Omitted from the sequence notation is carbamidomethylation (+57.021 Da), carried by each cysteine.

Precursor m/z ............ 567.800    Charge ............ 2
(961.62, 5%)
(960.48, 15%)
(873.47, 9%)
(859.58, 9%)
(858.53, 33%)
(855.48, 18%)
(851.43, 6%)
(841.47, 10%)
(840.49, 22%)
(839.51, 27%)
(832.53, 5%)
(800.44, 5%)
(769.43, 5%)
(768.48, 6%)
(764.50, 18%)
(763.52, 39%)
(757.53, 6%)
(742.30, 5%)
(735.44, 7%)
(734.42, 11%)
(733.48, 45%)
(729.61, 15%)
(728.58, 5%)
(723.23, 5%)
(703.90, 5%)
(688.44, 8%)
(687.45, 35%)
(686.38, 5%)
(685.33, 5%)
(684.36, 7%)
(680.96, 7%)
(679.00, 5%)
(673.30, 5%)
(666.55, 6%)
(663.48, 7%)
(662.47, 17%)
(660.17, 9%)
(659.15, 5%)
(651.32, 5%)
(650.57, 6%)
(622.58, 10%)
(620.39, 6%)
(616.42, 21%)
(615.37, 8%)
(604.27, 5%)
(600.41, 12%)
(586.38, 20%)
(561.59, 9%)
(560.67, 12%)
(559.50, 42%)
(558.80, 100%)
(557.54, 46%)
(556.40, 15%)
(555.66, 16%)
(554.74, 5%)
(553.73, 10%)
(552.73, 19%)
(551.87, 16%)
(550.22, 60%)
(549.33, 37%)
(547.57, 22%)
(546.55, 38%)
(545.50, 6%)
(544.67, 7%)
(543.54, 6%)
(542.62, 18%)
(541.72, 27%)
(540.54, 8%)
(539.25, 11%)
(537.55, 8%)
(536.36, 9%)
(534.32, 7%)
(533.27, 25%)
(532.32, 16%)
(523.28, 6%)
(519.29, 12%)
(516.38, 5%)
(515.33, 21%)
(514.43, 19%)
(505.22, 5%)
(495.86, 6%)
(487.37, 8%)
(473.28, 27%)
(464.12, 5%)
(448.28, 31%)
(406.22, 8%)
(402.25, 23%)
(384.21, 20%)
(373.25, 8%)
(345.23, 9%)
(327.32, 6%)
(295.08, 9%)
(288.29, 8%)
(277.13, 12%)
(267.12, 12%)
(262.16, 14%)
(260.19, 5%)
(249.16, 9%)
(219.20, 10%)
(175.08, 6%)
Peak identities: 175.08 y1; 262.16 y2; 384.21 b4-H2O; 402.25 b4; 448.28 y3; 473.28 b5; 532.32 y4-NH3; 549.33 y4; 558.80 precursor-H2O++; 586.38 b6; 662.47 y5; 663.48 y5 13C; 687.45 b7; 688.44 b7 13C; 733.48 y6; 734.42 y6 13C; 832.53 y7; 855.48 b8-H2O; 873.47 b8; 960.48 b9; 961.62 b9 13C
ID: (+43.01)-ATSVALTWSR
Assignment confidence: 85%
Modified residues: carbamylation on the N-terminus | Chemical formula: C49H79N15O16 | Backbone bonds with an ion: 7 of 9 | From protein: Contactin-1 (Cntn1, P12960) | Protein's organism: Mus musculus | Precursor neutral mass: 1133.585 Da | Order taken from the database: A1-S3

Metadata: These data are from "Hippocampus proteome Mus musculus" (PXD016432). Organism(s): Mus musculus. The sample was digested using trypsin. Data were collected with CID fragmentation on Orbitrap Fusion ETD. Fragment m/z values are accurate only to about 0.5.